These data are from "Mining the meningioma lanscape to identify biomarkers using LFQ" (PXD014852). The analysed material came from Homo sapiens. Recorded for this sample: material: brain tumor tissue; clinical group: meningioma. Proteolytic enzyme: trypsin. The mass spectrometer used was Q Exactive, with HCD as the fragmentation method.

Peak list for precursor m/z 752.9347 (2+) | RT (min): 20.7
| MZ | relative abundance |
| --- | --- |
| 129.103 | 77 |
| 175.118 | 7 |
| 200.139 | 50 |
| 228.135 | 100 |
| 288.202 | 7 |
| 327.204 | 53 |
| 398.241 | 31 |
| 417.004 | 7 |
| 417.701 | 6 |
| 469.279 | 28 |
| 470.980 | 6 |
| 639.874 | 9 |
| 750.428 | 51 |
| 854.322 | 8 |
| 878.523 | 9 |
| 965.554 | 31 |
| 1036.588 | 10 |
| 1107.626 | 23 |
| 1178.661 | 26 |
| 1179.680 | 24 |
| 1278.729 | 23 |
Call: (cam)-VAVAAASKPHVEIR - likely
Ion assignments:
129.103	a1
175.118	y1
200.139	a2
228.135	b2
288.202	y2
327.204	b3
398.241	b4
469.279	b5
750.428	y6
878.523	y7
965.554	y8
1036.588	y9
1107.626	y10
1178.661	y11